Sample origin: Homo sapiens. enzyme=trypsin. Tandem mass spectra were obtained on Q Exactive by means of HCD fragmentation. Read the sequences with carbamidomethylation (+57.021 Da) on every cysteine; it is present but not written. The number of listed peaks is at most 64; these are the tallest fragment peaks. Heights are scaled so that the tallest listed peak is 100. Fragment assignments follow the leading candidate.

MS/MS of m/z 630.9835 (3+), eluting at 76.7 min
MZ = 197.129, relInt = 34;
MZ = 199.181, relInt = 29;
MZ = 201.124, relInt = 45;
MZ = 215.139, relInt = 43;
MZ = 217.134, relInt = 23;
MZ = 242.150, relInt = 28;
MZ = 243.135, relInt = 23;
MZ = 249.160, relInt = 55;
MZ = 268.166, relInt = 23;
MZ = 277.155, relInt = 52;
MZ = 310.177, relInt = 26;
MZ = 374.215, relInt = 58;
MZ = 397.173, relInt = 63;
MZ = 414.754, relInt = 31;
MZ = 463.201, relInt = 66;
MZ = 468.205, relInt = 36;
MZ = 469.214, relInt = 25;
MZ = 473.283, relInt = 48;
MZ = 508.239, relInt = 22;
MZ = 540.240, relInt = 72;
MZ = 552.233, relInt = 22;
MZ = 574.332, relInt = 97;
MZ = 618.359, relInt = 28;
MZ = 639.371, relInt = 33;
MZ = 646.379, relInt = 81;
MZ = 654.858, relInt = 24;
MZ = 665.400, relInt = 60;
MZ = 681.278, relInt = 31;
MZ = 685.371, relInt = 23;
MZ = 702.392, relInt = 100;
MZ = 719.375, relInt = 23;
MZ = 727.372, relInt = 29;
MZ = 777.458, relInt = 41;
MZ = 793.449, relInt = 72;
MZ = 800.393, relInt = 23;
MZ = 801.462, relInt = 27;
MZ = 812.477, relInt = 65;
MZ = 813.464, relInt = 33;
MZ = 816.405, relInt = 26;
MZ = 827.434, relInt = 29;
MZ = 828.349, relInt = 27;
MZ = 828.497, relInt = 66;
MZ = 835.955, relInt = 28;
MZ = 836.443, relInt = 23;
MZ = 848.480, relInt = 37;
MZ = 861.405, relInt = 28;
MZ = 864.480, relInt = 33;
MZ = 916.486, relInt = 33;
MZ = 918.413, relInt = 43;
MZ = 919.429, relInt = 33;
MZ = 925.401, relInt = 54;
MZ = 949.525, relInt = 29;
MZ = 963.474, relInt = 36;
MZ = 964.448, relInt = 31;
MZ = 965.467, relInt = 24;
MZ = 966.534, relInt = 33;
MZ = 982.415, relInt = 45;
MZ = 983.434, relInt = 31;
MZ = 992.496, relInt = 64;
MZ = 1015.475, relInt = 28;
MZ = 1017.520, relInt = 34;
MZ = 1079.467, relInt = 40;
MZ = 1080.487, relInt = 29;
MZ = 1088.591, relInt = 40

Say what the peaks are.
552.233  y4
681.278  y5 +E
828.349  y6 +F
925.401  y7 +P
463.201  y7++
982.415  y8 +G
1079.467  y9 +P
540.240  y9++
268.166  b3 +LPG
665.400  b7
812.477  b8 +F
966.534  b10 +PG
861.405  y7-CH4SO
1015.475  y9-CH4SO
508.239  y9-CH4SO++
949.525  b10-NH3

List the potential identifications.
LPGLLGNFPGPFEEEM[Oxidation]K - 99%
Apparently also in the isolation window: LYIGLAGLATDVQTVAQR (3+, m/z 630.36): b2 277.155, y3 374.215, y4 473.283, y5 574.332, y6 702.392, y7 801.462, y8 916.486